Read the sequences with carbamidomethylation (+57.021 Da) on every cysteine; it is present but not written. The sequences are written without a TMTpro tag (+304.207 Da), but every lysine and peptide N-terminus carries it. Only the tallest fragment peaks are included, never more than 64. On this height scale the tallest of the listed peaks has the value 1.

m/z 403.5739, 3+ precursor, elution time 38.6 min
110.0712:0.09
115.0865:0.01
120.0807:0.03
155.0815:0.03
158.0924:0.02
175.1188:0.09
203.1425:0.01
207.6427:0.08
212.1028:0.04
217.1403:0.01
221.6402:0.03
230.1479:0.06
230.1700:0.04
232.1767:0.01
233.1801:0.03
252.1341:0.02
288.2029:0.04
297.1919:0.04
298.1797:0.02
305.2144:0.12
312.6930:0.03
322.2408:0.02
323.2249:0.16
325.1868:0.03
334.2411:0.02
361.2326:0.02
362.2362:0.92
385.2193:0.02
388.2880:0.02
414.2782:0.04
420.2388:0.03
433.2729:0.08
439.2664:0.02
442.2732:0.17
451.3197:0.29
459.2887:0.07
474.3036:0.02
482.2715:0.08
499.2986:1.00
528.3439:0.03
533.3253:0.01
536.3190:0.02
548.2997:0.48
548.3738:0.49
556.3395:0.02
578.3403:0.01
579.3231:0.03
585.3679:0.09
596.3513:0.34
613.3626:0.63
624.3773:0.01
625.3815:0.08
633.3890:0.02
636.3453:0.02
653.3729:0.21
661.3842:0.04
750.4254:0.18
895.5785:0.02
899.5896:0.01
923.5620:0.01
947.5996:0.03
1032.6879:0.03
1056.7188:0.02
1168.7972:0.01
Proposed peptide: GPPGPPGGLR [confident]
Monoisotopic mass: 1207.6998 Da | Intensity explained: 60% | Cleavages seen: 7 of 9
Ions assigned:
155.0815 PG internal
158.0924 y1-NH3
175.1188 y1
212.1028 PGG internal
252.1341 PPG internal
288.2029 y2
305.2144 intact tag
325.1868 PGGL internal
334.2411 a1
362.2362 b1
385.2193 y4-NH3
459.2887 b2
482.2715 y5-NH3
499.2986 y5
528.3439 a3
556.3395 b3
579.3231 y6-NH3
585.3679 a4
596.3513 y6
613.3626 b4
636.3453 y7-NH3
653.3729 y7
750.4254 y8

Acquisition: Species of origin: Rattus norvegicus. Protease used: trypsin. Acquired on Q Exactive HF.